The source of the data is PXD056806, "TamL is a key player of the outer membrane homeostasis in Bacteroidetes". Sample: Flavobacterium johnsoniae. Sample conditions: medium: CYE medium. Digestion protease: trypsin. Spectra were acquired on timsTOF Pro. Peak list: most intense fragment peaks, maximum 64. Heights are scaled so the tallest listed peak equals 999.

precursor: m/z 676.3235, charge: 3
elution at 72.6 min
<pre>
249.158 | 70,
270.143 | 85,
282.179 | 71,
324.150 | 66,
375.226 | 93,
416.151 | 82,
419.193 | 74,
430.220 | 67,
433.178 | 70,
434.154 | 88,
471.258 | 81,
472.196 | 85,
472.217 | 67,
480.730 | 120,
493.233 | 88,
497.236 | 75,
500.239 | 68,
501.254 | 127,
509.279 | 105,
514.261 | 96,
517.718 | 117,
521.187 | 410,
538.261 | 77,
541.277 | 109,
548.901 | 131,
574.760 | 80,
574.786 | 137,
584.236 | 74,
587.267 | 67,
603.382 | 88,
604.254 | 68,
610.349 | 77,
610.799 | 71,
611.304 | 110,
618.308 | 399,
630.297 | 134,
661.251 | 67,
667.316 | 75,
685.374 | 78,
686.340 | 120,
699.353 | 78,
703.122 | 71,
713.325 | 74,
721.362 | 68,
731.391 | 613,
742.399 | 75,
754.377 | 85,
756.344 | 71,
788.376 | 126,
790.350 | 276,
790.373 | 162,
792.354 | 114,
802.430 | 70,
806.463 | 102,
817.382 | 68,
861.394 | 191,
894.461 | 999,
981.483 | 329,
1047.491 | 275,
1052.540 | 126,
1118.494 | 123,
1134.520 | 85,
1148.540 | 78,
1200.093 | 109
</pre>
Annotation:
y3 +DIK	375.23
y5 +EN	618.31
y6 +L	731.39
y7 +Y	894.46
y8 +S	981.48
y9 +A	1052.54
b4	521.19
b7 +VGL	790.35
b8 +A	861.39
y4-H2O	471.26
y10-H2O	1148.54
y10-H2O^2	574.79
y11-NH3^2	610.80
internal-C(cam)LC(cam)	434.15
Sequence: SC(cam)LC(cam)VGLANASYLENDIK
Conf.: 0.99
Matched intensity: 46% | Cleavages seen: 9 of 17 | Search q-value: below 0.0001 | Precursor neutral mass: 2025.949 Da